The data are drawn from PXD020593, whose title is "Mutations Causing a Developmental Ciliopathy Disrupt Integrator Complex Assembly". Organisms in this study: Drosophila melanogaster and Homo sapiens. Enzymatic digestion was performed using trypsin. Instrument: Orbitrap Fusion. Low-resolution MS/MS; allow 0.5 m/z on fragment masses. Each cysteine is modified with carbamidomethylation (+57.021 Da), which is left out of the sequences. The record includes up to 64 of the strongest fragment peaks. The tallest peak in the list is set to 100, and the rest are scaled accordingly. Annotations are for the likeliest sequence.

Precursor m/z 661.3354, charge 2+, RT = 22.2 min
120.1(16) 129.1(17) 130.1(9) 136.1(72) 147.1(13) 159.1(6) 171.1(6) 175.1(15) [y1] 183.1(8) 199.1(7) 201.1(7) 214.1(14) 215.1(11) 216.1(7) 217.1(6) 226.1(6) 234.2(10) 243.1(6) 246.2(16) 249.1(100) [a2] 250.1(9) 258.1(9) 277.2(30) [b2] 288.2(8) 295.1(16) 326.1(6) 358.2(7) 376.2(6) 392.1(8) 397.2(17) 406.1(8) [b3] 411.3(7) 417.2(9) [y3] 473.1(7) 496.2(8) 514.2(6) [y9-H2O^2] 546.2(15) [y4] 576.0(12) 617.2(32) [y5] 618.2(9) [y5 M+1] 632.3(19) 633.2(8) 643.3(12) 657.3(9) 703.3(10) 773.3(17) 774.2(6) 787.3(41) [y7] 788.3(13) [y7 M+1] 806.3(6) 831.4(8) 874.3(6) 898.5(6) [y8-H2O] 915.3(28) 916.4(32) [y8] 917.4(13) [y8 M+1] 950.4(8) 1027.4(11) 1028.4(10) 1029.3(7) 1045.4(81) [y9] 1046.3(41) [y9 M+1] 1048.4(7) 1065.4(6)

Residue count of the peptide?
Length: 11 residues.

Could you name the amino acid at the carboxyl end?
It is arginine (R).

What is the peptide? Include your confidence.
YIEEGLAEIER, 99%

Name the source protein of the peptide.
Protein mini spindles (msps, Q9VEZ3, Drosophila melanogaster), residues 1927 to 1937.

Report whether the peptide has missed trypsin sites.
There are none.